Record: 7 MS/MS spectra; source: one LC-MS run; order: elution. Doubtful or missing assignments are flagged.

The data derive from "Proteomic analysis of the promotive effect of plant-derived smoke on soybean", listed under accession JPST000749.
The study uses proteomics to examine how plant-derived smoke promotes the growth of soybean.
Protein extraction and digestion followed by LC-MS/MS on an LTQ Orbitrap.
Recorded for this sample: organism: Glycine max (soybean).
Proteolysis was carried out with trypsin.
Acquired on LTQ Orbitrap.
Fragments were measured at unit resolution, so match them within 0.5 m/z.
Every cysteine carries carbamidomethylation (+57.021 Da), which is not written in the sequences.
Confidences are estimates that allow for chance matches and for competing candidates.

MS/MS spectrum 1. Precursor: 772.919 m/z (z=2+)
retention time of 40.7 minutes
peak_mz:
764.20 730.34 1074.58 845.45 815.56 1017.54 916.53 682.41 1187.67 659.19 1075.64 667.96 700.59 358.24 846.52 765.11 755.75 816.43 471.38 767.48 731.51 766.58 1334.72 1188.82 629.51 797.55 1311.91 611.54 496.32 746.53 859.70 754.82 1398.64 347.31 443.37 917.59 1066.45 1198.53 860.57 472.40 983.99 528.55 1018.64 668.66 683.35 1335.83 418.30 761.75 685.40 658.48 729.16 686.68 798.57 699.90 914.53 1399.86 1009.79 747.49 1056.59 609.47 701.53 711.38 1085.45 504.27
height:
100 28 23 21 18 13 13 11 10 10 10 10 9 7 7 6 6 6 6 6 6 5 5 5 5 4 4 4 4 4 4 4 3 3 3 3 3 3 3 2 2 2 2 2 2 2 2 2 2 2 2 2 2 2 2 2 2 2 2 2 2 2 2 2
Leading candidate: PIFLGTADPNTALSK 99%
Annotation: 764.20 [precursor-H2O++] | 730.34 [y7] | 1074.58 [y11] | 845.45 [y8] | 815.56 [b8] | 1017.54 [y10] | 916.53 [y9] | 682.41 [b7-H2O] | 1187.67 [y12] | 1075.64 [y11 iso1] | 667.96 [y13++] | 700.59 [b7] | 358.24 [b3] | 846.52 [y8 iso1] | 816.43 [b8 iso1] | 471.38 [b4] | 731.51 [y7 iso1] | 1334.72 [y13] | 1188.82 [y12 iso1] | 629.51 [b6] | 797.55 [b8-H2O] | 611.54 [b6-H2O] | 1398.64 [b14] | 347.31 [y3] | 443.37 [a4] | 917.59 [y9 iso1] | 1198.53 [b12] | 472.40 [b4 iso1] | 1018.64 [y10 iso1] | 683.35 [b7-H2O iso1] | 1335.83 [y13 iso1] | 418.30 [y4] | 798.57 [b8-H2O iso1] | 1056.59 [y11-H2O] | 701.53 [b7 iso1]

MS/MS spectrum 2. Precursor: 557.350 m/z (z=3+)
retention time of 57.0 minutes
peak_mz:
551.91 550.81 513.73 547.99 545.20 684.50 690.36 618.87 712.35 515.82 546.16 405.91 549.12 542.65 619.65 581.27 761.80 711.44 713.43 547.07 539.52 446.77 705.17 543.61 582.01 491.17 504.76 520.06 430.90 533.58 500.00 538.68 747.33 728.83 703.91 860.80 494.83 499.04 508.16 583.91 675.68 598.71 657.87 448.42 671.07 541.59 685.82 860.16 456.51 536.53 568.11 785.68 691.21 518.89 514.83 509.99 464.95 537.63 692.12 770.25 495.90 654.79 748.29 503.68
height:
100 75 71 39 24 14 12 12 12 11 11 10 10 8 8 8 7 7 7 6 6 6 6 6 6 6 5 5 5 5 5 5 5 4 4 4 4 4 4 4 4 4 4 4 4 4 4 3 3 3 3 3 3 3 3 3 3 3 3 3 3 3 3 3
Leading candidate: unidentified

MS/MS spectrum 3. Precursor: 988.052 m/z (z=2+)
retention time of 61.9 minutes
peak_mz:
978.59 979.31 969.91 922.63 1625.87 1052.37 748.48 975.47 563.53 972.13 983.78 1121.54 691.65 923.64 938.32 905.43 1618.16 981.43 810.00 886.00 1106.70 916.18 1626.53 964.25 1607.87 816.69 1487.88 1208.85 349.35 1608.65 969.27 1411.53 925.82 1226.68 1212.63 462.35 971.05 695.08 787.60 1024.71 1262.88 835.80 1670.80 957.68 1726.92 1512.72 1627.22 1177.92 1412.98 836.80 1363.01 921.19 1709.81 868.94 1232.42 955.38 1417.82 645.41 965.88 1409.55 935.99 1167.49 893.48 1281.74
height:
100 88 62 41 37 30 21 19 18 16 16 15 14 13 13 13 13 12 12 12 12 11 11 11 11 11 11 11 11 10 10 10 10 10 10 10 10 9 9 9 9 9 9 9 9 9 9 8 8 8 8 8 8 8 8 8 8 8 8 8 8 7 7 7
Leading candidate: VSGIPMLVAIASSGQTLTTK isolated at M+1 99%
Annotation: 978.59 [precursor-H2O++] | 922.63 [y9] | 1625.87 [b17] | 1052.37 [b11] | 748.48 [y7] | 563.53 [y5] | 691.65 [y6] | 923.64 [y9 iso1] | 938.32 [y19++] | 1618.16 [y16] | 1106.70 [y11] | 1607.87 [b17-H2O] | 1208.85 [b13-H2O] | 349.35 [y3] | 1226.68 [b13] | 462.35 [y4] | 1024.71 [a11] | 1726.92 [b18] | 1512.72 [b16] | 1177.92 [y12]

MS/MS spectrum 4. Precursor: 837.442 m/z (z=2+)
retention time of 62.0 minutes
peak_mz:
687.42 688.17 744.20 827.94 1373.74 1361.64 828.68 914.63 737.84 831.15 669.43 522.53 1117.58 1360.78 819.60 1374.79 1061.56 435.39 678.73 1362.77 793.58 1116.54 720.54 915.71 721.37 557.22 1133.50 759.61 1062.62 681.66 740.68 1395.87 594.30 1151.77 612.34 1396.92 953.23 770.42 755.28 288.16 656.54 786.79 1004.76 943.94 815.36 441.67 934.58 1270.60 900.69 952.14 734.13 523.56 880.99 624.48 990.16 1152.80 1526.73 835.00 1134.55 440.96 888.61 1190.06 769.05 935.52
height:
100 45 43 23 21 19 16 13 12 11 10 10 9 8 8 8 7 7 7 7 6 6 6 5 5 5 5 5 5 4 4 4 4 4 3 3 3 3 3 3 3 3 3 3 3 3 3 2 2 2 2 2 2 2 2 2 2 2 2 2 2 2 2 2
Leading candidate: VSLPSQFSSAFSFLR isolated at M+1 99%
Annotation: 687.42 [y12++] | 744.20 [y13++] | 827.94 [precursor-H2O++] | 1373.74 [y12] | 914.63 [y8] | 669.43 [y5] | 522.53 [y4 or y9-H2O++] | 1374.79 [y12 iso1] | 1061.56 [y9] | 435.39 [y3] | 759.61 [b7] | 1062.62 [y9 iso1] | 1151.77 [b11] | 612.34 [b6] | 1004.76 [b10] | 1152.80 [b11 iso1]

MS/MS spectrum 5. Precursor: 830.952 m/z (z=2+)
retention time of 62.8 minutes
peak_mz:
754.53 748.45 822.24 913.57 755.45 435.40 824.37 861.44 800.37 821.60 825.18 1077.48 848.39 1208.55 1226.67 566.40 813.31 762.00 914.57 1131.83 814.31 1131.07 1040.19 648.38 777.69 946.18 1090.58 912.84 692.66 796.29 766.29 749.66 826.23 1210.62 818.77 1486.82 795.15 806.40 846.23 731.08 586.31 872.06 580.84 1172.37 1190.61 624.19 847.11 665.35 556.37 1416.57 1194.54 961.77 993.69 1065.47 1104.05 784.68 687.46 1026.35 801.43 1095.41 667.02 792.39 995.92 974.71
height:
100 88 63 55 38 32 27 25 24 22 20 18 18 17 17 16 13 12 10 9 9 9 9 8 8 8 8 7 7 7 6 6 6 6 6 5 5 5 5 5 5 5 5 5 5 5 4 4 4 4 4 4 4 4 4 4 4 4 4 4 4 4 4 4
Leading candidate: MLVVDELLPAEYLR 99%
Annotation: 748.45 [y6] | 822.24 [precursor-H2O++] | 913.57 [b8] | 861.44 [y7] | 800.37 [b7] | 914.57 [b8 iso1] | 1210.62 [b11] | 1486.82 [b13] | 687.46 [b6] | 801.43 [b7 iso1] | 974.71 [y8]

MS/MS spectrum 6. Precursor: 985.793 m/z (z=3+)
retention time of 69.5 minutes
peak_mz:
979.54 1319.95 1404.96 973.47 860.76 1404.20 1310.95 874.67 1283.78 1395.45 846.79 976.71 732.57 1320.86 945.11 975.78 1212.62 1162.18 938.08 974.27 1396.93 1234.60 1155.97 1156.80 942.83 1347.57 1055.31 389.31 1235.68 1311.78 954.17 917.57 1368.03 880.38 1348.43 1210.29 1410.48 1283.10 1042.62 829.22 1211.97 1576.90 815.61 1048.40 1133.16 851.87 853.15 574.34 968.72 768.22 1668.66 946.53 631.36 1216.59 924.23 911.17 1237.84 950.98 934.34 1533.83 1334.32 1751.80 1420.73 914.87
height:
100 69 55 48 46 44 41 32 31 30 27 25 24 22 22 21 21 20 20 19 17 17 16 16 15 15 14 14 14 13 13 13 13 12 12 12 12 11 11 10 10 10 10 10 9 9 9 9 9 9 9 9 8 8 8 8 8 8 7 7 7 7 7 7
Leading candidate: DAEPTEFEESVGQALFDLENTNQELK isolated at M+2 90%
Annotation: 979.54 [precursor-H2O+++] | 1319.95 [y23++] | 860.76 [y15++] | 1404.20 [b25++] | 1310.95 [y23-H2O++] | 1395.45 [b25-H2O++] | 846.79 [y7] | 732.57 [y6] | 975.78 [y8] | 1162.18 [b21++] | 1234.60 [b11] | 389.31 [y3] | 1235.68 [b11 iso1] | 1210.29 [b22-H2O++] | 1283.10 [b23++] | 1211.97 [y21-H2O++] | 768.22 [y13++] | 631.36 [y5] | 1216.59 [b11-H2O]

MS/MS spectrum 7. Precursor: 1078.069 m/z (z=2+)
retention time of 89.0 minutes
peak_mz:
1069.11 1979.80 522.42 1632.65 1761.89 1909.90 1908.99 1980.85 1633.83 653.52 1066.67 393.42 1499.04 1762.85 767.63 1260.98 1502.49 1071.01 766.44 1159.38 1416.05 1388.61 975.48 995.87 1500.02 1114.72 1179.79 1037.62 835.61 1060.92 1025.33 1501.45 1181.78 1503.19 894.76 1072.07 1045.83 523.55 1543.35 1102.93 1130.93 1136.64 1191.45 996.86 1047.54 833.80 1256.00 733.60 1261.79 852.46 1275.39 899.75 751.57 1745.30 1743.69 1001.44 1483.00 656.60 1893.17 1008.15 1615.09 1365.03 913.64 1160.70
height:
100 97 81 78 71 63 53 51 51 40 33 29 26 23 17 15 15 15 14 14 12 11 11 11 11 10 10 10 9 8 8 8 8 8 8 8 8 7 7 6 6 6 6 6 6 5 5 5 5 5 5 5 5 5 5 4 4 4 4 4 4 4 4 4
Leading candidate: LNYTEAVALIATQIMEFAR isolated at M+1 99%
Annotation: 1979.80 [b18] | 522.42 [y4] | 1632.65 [b15] | 1761.89 [b16] | 1909.90 [b17 iso1] | 1908.99 [b17] | 1980.85 [b18 iso1] | 1633.83 [b15 iso1] | 653.52 [y5] | 1066.67 [y9] | 393.42 [y3] | 1762.85 [b16 iso1] | 767.63 [y14++] | 1260.98 [b12] | 766.44 [y6] | 1159.38 [b11] | 1388.61 [b13] | 975.48 [b9] | 1179.79 [y10] | 523.55 [y4 iso1] | 1261.79 [b12 iso1]